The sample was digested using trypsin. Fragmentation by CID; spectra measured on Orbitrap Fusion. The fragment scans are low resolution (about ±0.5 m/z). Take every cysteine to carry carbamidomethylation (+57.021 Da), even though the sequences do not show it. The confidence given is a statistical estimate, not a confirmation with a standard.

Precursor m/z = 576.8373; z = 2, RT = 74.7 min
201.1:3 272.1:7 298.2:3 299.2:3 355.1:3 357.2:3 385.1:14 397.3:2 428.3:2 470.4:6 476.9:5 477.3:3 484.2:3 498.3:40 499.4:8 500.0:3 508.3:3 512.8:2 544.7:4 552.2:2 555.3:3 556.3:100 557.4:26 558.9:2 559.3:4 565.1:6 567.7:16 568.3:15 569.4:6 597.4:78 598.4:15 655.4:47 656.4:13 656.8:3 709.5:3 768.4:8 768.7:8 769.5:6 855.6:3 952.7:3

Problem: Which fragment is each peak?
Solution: 556.3 (y5), 597.4 (b6), 655.4 (y6), 498.3 (b5), 557.4 (y5 13C), 567.7 (prec-H2O 2+), 598.4 (b6 13C), 385.1 (b4), 656.4 (y6 13C), 768.4 (y7), 499.4 (b5 13C), 272.1 (b3), 476.9 (y9 2+), 357.2 (a4), 952.7 (y9), 201.1 (b2)

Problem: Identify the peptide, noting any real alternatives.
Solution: AEALLVPINGR
ID confidence: confident

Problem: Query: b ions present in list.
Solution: b2, b3, b4, b5 and b6.